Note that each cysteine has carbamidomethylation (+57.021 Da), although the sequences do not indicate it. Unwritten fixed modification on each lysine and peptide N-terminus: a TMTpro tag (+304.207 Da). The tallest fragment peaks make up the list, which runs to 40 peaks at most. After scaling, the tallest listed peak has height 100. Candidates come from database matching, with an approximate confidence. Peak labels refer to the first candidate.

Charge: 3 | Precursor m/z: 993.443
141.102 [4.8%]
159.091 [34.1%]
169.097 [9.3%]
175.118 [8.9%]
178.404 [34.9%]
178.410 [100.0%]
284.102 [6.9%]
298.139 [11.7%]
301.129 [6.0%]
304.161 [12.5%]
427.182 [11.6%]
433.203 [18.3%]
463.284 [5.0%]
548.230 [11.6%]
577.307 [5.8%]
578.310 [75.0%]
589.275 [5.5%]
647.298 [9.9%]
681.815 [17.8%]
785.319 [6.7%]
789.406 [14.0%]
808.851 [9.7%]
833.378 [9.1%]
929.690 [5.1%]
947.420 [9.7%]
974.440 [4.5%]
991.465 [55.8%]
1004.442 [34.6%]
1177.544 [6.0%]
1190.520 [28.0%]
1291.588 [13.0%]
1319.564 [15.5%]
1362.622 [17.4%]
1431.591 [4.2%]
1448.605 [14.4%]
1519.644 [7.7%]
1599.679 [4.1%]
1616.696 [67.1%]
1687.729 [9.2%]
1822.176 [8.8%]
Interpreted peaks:
| m/z | ion |
|---|---|
| 175.118 | y1 +R |
| 304.161 | y2 +E |
| 433.203 | y3 +E |
| 548.230 | y4 +D |
| 647.298 | y5 +V |
| 833.378 | y6 +W |
| 947.420 | y7 +N |
| 1004.442 | y8 +G |
| 1190.520 | y9 +W |
| 1319.564 | y10 +E |
| 1448.605 | y11 +E |
| 1519.644 | y12 +A |
| 1616.696 | y13 +P |
| 808.851 | y13(2+) |
| 1687.729 | y14 +A |
| 463.284 | b2 +SA |
| 578.310 | b3 +D |
| 789.406 | b5 +PN |
| 991.465 | b7 +SD |
| 1177.544 | b8 +W |
| 1291.588 | b9 +N |
| 1362.622 | b10 +A |
| 1431.591 | y11-NH3 |
| 1599.679 | y13-NH3 |
| 974.440 | b7-NH3 |
| 141.102 | int(AP-CO) |
| 169.097 | int(AP) |
| 298.139 | int(PAE) |
| 301.129 | int(WN) |
| 427.182 | int(PAEE) |
| 159.091 | immonium W |
Rank 1: SADPNSDWNAPAEEWGNWVDEER (99%)
Mods: only the fixed ones
Chemical formula: C123[13C]7H181N33[15N]2O46
Theoretical neutral mass: 2977.3075 Da
Intensity explained: 74%
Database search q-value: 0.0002
Source protein: Protein LYRIC (MTDH, Q86UE4)
Residues: 387-409
Organism: Homo sapiens
Neutral mass: 2977.307 Da
Cleavage: one end was not made by the enzyme
Order not shown by the fragments: S1-A2, P4-N5, S6-D7

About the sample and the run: The sample was taken from Homo sapiens. The sample: strain: HCT116; material: cell lysate; extract: soluble fraction after 48-58 °C heat gradient; multiplexed treatments: water control, O-acetyl-ADP-ribose, ADP-ribose, nicotinamide, NAD, AMP (1 mM each). Proteolysis: trypsin. The measurements used Orbitrap Fusion Lumos as the mass spectrometer and HCD for fragmentation.